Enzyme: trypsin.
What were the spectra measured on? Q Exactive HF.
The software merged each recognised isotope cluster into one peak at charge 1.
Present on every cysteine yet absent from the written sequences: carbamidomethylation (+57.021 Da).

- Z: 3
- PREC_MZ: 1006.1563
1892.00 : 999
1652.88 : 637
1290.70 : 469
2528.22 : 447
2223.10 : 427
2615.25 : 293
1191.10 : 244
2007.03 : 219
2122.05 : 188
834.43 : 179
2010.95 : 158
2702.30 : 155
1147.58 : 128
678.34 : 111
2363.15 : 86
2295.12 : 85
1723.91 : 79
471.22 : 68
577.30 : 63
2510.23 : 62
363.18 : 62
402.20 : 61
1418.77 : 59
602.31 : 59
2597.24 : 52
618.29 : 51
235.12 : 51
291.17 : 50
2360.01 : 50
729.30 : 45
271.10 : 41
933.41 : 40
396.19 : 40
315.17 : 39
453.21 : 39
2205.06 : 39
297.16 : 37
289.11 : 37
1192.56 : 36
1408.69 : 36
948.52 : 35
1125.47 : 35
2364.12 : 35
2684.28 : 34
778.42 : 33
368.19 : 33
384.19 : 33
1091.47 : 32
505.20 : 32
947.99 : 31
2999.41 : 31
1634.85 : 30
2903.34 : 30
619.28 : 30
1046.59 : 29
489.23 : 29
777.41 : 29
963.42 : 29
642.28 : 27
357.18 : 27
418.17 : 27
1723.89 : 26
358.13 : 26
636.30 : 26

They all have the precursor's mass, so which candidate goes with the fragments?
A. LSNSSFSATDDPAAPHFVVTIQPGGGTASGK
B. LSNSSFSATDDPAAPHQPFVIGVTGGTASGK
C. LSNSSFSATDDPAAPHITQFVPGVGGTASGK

Candidate B, LSNSSFSATDDPAAPHQPFVIGVTGGTASGK.

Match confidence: near certain
Fragment ions: y20 1892.00, y17 1652.88, y14 1290.70, y26 2528.22, y23 2223.10, y27 2615.25, y25^2 1191.10, y21 2007.03, y22 2122.05, y10 834.43, y28 2702.30, y24^2 1147.58, y8 678.34, y25-H2O 2363.15, y18 1723.91, b5-H2O 471.22, y7 577.30, y26-H2O 2510.23, PHQ internal 363.18, b4 402.20, y15 1418.77, PAAPHQ internal 602.31, y27-H2O 2597.24, b6-H2O 618.29, PH internal 235.12, y3 291.17, SNS-H2O internal 271.10, b3 315.17, y23-H2O 2205.06, b3-H2O 297.16, SNS internal 289.11, y29^2 1408.69, b11 1125.47, y25-NH3 2364.12, y28-H2O 2684.28, y16^2 778.42, b4-H2O 384.19, y17-H2O 1634.85, y30 2903.34, b6-NH3 619.28, y12 1046.59, b5 489.23, y9 777.41, b6 636.30